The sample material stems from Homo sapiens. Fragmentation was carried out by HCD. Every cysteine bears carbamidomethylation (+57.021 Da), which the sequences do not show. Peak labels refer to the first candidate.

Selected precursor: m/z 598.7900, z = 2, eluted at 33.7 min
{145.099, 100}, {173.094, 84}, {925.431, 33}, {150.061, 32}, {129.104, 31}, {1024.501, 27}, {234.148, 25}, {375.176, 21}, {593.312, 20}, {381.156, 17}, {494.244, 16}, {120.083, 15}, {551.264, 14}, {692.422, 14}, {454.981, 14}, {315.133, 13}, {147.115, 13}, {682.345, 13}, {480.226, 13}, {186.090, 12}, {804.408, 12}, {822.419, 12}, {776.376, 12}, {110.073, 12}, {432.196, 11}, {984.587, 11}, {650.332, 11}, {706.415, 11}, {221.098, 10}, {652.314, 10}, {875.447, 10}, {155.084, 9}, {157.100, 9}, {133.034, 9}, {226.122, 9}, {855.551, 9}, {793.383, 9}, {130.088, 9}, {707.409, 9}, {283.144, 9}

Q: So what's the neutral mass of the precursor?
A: The value is 1195.565 Da, the product of (m/z − 1.00728) and 2.

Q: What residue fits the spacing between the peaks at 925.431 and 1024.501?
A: Observed 99.070, residue mass 99.068, matched to valine (V).

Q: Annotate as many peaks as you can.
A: 110.073 = immonium H; 145.099 = a2; 150.061 = y1; 155.084 = b2-18; 173.094 = b2; 221.098 = y2; 226.122 = internal-PGA; 283.144 = internal-GPGA; 375.176 = y4; 381.156 = internal-DQH; 432.196 = y5; 480.226 = internal-VDQH; 494.244 = internal-DQHL; 652.314 = b6; 682.345 = y7; 793.383 = y8-17; 804.408 = b8-18; 822.419 = b8; 925.431 = y9; 1024.501 = y10

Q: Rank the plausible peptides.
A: TAVDQHLGPGAM - probable, 90%

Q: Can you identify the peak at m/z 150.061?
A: The signal at m/z 150.061 is annotated y1: the last residue (M), charge 1+.

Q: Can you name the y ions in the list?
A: y1, y2, y4, y5, y7, y9 and y10.

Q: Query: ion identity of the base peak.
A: m/z: 145.099 | Ion: a2 | Description: the first 2 residues (TA), charge 1+, minus CO